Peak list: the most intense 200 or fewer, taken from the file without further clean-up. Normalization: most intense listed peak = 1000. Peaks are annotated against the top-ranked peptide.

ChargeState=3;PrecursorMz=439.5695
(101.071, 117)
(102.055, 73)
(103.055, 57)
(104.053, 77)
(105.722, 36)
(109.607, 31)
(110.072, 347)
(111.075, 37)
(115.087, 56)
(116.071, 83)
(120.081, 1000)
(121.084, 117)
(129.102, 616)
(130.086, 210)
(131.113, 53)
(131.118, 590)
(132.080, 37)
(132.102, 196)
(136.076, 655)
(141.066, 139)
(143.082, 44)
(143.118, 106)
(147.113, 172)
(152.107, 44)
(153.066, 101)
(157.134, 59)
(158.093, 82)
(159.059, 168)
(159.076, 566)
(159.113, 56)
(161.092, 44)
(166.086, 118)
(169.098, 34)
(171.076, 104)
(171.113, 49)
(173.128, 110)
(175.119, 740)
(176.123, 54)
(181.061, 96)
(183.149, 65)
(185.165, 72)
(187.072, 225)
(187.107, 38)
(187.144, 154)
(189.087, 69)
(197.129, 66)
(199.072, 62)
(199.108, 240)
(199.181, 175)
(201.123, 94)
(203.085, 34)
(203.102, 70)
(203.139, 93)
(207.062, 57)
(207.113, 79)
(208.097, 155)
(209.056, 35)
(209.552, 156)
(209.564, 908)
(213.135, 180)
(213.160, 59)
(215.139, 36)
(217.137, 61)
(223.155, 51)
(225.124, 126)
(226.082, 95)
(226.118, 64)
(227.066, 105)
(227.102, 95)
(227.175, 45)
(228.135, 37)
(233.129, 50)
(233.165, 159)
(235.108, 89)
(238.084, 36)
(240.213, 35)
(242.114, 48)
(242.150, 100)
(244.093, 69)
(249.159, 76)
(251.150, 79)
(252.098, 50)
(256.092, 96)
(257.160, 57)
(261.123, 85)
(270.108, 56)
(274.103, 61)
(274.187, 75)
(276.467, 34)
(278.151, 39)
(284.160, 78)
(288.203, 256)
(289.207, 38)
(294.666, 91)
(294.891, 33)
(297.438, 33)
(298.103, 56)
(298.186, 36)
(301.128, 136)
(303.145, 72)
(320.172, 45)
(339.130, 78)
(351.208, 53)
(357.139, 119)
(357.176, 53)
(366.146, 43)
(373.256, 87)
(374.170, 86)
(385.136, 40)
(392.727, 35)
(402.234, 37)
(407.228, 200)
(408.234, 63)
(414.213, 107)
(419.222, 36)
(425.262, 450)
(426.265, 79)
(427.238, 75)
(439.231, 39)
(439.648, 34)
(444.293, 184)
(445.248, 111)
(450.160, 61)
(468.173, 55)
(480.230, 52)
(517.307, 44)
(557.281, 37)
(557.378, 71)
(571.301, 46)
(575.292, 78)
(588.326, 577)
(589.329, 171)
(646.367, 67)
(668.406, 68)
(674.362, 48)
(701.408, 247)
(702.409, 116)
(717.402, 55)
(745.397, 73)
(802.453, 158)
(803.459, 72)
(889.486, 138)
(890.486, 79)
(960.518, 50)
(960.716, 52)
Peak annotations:
175.119 → y1 +R
288.203 → y2 +I
425.262 → y3 +H
213.135 → y3 2+
588.326 → y4 +Y
294.666 → y4 2+
701.408 → y5 +L
351.208 → y5 2+
802.453 → y6 +T
889.486 → y7 +S
445.248 → y7 2+
960.518 → y8 +A
242.150 → b2 +LQ
357.176 → b3 +D
158.093 → y1-NH3
571.301 → y4-NH3
392.727 → y6-H2O 2+
225.124 → b2-NH3
256.092 → int DAS-H2O
274.103 → int DAS
414.213 → int LYH
101.071 → immonium Q
110.072 → immonium H
136.076 → immonium Y
111.075 → immonium H 13C
176.123 → y1 13C
289.207 → y2 13C
426.265 → y3 13C
589.329 → y4 13C
702.409 → y5 13C
803.459 → y6 13C
890.486 → y7 13C
Peptide matches:
* LQDASTLYHIR: 0.99
Monoisotopic mass: 1315.6884 Da
Error: -1.3 ppm
Explained intensity: 31%
Residues the ladder does not order: L1-Q2

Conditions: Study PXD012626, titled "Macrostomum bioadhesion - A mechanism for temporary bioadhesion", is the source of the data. The sample was obtained from Macrostomum lignano. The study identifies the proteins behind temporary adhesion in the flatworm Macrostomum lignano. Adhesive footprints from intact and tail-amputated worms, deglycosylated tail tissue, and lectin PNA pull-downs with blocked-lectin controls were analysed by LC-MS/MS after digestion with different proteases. Sample conditions: strain: DV1. Proteins were subjected to digestion with trypsin. Acquisition details: instrument Q Exactive, fragmentation HCD.